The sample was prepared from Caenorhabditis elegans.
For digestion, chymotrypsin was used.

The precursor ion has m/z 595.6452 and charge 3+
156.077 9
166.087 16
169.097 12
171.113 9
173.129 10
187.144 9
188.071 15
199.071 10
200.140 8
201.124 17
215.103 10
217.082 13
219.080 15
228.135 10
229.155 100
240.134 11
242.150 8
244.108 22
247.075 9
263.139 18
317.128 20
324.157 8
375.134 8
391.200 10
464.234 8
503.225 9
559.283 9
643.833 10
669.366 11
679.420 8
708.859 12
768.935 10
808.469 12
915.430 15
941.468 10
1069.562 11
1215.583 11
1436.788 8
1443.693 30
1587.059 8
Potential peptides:
1) DMQKQEVREAVELPL: very likely, 90%
Mods: none | Molecular formula: C76H129N21O26S | Calculated monoisotopic mass: 1783.9138 Da | Explained intensity: 32% | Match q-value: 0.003 | From protein: Probable 26S proteasome regulatory subunit 6B (rpt-3, P46502)
Fragment annotation: 229.155 y2, 1443.693 b12, 219.080 a2, 1215.583 b10, 247.075 b2, 503.225 b4, 375.134 b3